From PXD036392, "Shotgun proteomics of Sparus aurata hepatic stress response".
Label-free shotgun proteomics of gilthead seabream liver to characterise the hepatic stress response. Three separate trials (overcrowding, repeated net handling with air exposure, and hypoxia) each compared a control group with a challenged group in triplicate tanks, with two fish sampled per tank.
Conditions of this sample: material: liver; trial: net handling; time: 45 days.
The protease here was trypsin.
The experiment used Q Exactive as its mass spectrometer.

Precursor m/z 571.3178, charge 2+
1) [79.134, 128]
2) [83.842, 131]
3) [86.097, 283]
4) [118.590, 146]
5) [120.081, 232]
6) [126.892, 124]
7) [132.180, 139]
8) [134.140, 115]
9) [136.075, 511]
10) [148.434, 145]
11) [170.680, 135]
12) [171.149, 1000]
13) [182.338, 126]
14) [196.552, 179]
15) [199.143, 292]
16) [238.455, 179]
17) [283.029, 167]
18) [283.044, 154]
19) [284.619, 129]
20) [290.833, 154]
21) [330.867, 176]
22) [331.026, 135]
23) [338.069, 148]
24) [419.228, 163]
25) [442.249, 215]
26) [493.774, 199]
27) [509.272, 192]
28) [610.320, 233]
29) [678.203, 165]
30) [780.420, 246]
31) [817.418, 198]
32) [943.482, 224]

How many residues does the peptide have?
11 residues.

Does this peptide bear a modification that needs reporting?
Negative.

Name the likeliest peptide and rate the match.
VVYGITTGFGK - 99%

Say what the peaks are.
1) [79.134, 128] [unknown]
2) [83.842, 131] [unknown]
3) [86.097, 283] [Imm-L/I]
4) [118.590, 146] [unknown]
5) [120.081, 232] [Imm-F]
6) [126.892, 124] [unknown]
7) [132.180, 139] [unknown]
8) [134.140, 115] [unknown]
9) [136.075, 511] [Imm-Y]
10) [148.434, 145] [unknown]
11) [170.680, 135] [unknown]
12) [171.149, 1000] [a2]
13) [182.338, 126] [unknown]
14) [196.552, 179] [unknown]
15) [199.143, 292] [b2]
16) [238.455, 179] [unknown]
17) [283.029, 167] [unknown]
18) [283.044, 154] [unknown]
19) [284.619, 129] [unknown]
20) [290.833, 154] [unknown]
21) [330.867, 176] [unknown]
22) [331.026, 135] [unknown]
23) [338.069, 148] [unknown]
24) [419.228, 163] [b4]
25) [442.249, 215] [unknown]
26) [493.774, 199] [unknown]
27) [509.272, 192] [y5]
28) [610.320, 233] [y6]
29) [678.203, 165] [unknown]
30) [780.420, 246] [y8]
31) [817.418, 198] [unknown]
32) [943.482, 224] [y9]